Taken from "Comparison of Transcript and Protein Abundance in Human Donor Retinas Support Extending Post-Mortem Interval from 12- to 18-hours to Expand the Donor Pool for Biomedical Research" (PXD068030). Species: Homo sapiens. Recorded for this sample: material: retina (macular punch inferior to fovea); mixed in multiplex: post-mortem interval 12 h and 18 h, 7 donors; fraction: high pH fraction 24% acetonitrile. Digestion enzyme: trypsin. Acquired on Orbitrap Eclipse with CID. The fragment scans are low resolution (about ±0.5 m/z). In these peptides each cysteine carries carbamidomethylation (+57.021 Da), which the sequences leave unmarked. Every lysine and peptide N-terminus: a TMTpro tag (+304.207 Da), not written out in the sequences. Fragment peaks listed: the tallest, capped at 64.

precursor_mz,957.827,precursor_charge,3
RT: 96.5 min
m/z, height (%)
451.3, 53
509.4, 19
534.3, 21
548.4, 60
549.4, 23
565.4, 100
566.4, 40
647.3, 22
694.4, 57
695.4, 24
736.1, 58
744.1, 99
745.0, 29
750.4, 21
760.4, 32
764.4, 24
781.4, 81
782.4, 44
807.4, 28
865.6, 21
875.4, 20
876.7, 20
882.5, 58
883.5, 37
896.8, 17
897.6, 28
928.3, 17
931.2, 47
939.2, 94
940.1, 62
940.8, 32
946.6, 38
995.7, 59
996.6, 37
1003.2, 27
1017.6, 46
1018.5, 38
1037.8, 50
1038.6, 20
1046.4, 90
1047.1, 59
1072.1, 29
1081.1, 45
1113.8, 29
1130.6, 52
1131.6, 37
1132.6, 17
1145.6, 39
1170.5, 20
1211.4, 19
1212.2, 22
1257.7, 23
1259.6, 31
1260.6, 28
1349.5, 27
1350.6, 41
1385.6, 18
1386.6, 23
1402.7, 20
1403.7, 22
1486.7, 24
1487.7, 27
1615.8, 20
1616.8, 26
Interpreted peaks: 451.3 is y1+; 509.4 is b7++; 565.4 is y2+; 566.4 is y2+ isotope; 647.3 is b3+; 694.4 is y3+; 695.4 is y3+ isotope; 744.1 is b11++; 760.4 is b4+; 764.4 is y4-NH3+; 781.4 is y4+; 782.4 is y4+ isotope; 807.4 is y11++; 865.6 is b13++; 875.4 is b5+; 882.5 is y5+; 883.5 is y5+ isotope; 928.3 is y13++; 939.2 is b14++; 946.6 is b6+; 995.7 is y6+ or b15++; 1017.6 is b7+; 1046.4 is b16++; 1130.6 is b8+; 1131.6 is b8+ isotope; 1170.5 is y18++; 1211.4 is b19++; 1259.6 is b9+; 1260.6 is b9+ isotope; 1385.6 is y9+; 1486.7 is b11+; 1487.7 is b11+ isotope; 1615.8 is b12+
Leading candidate: NNNIDAAIENIENM(+15.99)LTSENK [firm, 99%]
Mods: oxidation on M14; Calculated mass: 2870.4577 Da; Share of listed intensity explained: 58%; Bonds covered: 17 of 19; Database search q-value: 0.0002; Protein: Leucine-rich PPR motif-containing protein, mitochondrial (LRPPRC, P42704); Position in protein: 1190-1209; Protein's organism: Homo sapiens; Order not fixed by the main ion series: N1-N2, N10-I11